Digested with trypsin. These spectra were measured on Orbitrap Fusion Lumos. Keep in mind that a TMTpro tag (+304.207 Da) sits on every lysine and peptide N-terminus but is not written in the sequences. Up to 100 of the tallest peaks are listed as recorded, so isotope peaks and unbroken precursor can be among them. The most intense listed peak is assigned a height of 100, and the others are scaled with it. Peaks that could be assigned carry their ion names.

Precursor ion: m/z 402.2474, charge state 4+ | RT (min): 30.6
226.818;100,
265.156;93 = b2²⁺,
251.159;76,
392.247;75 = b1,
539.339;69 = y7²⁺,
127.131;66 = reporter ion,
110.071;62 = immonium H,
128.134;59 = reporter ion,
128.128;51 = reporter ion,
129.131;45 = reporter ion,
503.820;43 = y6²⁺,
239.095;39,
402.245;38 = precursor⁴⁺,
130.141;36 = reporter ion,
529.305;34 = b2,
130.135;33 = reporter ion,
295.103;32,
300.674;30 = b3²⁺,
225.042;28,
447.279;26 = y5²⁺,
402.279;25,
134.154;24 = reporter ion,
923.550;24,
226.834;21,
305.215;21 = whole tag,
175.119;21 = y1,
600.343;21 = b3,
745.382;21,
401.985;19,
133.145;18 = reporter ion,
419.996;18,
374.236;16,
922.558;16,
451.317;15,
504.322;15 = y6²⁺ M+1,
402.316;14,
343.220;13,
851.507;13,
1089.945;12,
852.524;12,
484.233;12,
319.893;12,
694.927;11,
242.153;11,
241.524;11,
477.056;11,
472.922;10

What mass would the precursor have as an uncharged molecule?
Evaluating 4 × (m/z − 1.00728) gives 1604.960 Da.

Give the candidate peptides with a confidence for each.
1. SHALNATKR: 99%

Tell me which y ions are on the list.
y1, y5, y6 and y7.